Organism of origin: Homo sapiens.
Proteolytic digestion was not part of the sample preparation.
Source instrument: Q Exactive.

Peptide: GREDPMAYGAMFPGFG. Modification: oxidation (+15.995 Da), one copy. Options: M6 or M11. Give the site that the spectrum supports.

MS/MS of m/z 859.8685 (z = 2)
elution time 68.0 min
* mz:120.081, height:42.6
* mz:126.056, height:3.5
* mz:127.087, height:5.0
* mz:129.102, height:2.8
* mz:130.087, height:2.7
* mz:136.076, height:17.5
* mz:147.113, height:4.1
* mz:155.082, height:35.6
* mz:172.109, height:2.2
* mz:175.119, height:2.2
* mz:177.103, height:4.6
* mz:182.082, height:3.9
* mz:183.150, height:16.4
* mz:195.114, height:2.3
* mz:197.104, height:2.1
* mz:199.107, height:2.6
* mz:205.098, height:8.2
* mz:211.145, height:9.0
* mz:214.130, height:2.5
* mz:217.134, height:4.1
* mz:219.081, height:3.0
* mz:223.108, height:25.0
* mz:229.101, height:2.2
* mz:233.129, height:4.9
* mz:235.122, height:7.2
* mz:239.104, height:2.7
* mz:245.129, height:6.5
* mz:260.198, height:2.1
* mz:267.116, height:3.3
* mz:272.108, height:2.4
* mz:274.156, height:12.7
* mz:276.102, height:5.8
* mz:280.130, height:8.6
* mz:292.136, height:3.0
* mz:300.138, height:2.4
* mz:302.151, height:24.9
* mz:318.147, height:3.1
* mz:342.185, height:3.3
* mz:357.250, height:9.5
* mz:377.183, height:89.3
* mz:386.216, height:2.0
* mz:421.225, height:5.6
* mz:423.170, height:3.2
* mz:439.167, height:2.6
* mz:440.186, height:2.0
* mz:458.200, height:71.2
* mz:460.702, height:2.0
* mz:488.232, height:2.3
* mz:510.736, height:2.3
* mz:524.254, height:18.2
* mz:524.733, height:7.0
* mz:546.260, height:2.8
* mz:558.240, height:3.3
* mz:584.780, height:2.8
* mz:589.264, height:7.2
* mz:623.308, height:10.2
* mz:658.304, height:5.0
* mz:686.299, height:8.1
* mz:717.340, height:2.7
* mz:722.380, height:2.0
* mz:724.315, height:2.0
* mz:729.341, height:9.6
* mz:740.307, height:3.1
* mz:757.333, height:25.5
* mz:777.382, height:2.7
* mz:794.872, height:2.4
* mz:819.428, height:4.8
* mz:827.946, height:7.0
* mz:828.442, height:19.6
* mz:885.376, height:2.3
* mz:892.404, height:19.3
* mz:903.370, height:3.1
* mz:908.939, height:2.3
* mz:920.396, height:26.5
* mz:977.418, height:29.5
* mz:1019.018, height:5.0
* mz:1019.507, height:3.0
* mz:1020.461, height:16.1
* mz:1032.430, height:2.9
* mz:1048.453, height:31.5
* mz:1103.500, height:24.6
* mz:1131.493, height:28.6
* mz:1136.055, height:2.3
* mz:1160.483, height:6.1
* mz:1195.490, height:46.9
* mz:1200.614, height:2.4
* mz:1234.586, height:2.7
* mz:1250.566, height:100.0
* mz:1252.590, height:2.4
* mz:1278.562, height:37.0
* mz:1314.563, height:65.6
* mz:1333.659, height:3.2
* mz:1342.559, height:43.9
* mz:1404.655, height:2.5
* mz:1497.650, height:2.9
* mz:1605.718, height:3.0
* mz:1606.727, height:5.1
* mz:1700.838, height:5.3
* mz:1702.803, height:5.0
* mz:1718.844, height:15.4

b_8 at 920.396, b_9 at 977.418 and b_10 at 1048.453 can be matched with the modification on M11, but not with it on M6. With the modification at M11, the peptide reads GREDPMAYGAM[Oxidation]FPGFG.

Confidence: 99%
Assigned peaks: Imm-F at 120.081; internal-PG-CO at 127.087; Imm-Y at 136.076; internal-PG at 155.082; b_2-NH3 at 197.104; y_2-H2O at 205.098; b_2 at 214.130; internal-FP-CO at 217.134; internal-AM[Oxidation] at 219.081; y_2 at 223.108; internal-PM at 229.101; internal-FP at 245.129; internal-GAM[Oxidation] at 276.102; y_3 at 280.130; internal-PMA at 300.138; internal-FPG at 302.151; y_4 at 377.183; internal-MAYG at 423.170; internal-YGAM[Oxidation] at 439.167; b_4-H2O at 440.186; b_4 at 458.200; b_8^2 at 460.702; y_5 at 524.254; b_10^2 at 524.733; a_6 at 658.304; b_6 at 686.299; a_7 at 729.341; b_7-NH3 at 740.307; b_7 at 757.333; a_8 at 892.404; b_8-NH3 at 903.370; b_8 at 920.396; b_9 at 977.418; a_10 at 1020.461; b_10 at 1048.453; b_11-CH4SO at 1131.493; b_11 at 1195.490; b_12-CH4SO at 1278.562; a_12 at 1314.563; b_12 at 1342.559